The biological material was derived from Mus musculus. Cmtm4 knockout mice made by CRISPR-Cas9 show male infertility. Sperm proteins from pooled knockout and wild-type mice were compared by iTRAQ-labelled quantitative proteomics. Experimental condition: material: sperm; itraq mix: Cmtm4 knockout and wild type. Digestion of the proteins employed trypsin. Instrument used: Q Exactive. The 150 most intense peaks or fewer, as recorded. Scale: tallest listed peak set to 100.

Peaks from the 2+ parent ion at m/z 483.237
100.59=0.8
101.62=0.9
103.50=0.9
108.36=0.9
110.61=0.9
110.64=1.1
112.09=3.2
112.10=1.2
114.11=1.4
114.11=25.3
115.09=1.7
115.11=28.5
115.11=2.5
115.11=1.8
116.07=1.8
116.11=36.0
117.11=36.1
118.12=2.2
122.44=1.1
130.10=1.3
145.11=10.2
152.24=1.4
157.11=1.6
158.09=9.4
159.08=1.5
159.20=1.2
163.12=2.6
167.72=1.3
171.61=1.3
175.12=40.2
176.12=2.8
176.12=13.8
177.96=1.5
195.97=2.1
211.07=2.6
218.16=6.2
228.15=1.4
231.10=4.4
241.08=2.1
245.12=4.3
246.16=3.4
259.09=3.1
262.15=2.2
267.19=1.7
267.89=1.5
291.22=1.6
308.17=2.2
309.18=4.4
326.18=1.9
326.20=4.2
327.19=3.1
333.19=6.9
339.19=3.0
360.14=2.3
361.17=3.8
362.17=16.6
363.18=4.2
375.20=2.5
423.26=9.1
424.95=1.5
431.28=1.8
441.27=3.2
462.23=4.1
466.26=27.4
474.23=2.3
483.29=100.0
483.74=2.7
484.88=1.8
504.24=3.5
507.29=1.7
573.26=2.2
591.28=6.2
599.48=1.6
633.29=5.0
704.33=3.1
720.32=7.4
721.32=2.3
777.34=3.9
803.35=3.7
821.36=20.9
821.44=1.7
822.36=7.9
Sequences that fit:
1. [iTRAQ4plex]-TEEEASR (prob. 0.99)
Modifications: an iTRAQ 4-plex tag on the N-terminus | Chemical formula: C35[13C]3H64N11[15N]O17 | Calculated mass: 964.4583 Da | Bond coverage: 6 of 6 | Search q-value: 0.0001 | From protein: Spermatogenesis-associated protein 19, mitochondrial (Spata19, Q9DAQ9) | Location: 46-52 | Taxon: Mus musculus | Stretches of unproven order: none
Marked peaks: 175.12 = y1 | 117.11 = reporter ion | 116.11 = reporter ion | 115.11 = reporter ion | 114.11 = reporter ion | 176.12 = y1 iso1 | 145.11 = intact tag | 158.09 = y1-NH3 | 720.32 = y6 | 333.19 = y3 | 218.16 = a1 | 591.28 = y5 | 633.29 = b4 | 245.12 = y2-NH3 | 462.23 = y4 | 504.24 = b3 | 246.16 = b1 | 112.09 = immonium R-NH3 | 704.33 = b5 | 375.20 = b2 | 115.11 = reporter ion | 474.23 = prec-H2O++ | 721.32 = y6 iso1 | 118.12 = reporter ion iso1 | 573.26 = y5-H2O | 262.15 = y2 | 115.11 = reporter ion | 157.11 = y1-H2O | 114.11 = reporter ion